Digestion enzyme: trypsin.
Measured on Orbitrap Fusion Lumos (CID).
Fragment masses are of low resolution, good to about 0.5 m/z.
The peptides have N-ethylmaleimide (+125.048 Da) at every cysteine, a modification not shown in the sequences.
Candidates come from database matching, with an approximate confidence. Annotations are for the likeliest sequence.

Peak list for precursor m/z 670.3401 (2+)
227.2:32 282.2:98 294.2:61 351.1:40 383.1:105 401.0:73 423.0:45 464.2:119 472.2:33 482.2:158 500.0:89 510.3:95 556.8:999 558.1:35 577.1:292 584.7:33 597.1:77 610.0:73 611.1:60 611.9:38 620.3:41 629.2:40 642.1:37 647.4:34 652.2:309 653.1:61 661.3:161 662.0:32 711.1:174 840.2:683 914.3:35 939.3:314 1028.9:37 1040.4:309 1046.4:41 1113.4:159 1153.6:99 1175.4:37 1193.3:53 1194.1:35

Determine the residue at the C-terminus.
That is lysine (K).

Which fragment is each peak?
294.2 y2, 423.0 y3, 510.3 y4, 597.1 y5, 711.1 y6, 840.2 y7, 939.3 y8, 1040.4 y9, 1153.6 y10, 577.1 y10(2+), 401.0 b4, 500.0 b5, 629.2 b6, 1046.4 b10, 1193.3 b11, 282.2 b3-H2O, 383.1 b4-H2O, 482.2 b5-H2O, 1175.4 b11-H2O, 472.2 a5, 661.3 p-H2O(2+)

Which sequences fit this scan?
VSITVENSSEFK (confidence 0.99)

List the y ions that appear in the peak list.
y2, y3, y4, y5, y6, y7, y8, y9 and y10.

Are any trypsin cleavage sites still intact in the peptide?
Count: 0.